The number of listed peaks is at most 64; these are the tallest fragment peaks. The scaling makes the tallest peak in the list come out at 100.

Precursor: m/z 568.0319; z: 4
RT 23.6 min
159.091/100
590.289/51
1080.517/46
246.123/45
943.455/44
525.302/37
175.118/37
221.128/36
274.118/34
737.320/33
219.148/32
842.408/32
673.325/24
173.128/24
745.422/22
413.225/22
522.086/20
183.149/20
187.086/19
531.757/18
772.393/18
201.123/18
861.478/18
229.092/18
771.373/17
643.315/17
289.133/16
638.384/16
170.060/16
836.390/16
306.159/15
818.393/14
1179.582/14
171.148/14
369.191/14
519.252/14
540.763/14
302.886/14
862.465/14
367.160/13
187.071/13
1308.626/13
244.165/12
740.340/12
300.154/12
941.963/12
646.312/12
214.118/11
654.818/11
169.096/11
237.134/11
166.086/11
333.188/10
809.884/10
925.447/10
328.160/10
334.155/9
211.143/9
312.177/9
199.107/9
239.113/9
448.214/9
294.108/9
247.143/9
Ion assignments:
175.118  y1
312.177  y2
413.225  y3
643.315  y5
771.373  y6
842.408  y7
943.455  y8
1080.517  y9
540.763  y9^2+
1179.582  y10
590.289  y10^2+
1308.626  y11
654.818  y11^2+
818.393  y14^2+
201.123  b2
925.447  y8-H2O
531.757  y9-H2O^2+
809.884  y14-NH3^2+
369.191  b3-H2O
173.128  a2
214.118  VN internal
219.148  FV-CO internal
229.092  NN internal
237.134  VH internal
239.113  HT internal
246.123  SW-CO internal
247.143  FV internal
274.118  SW internal
306.159  WF-CO internal
328.160  VNN internal
334.155  WF internal
159.091  imm. W
Possible identities:
* ISWFVNNVEVHTAQTQ(deam)THR as its M+1 isotope	high
Mods: deamidation on Q16
Chemical formula: C100H150N30O31
Calculated mass: 2267.1083 Da
Matched intensity: 59%
Cleavages seen: 12 of 18
Observed mass: 2268.098 Da (M+1 peak)

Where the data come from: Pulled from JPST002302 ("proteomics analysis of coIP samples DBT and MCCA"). Source species: Mus musculus. Proteolytic enzyme: trypsin. Precursors were fragmented using HCD; instrument: Q Exactive.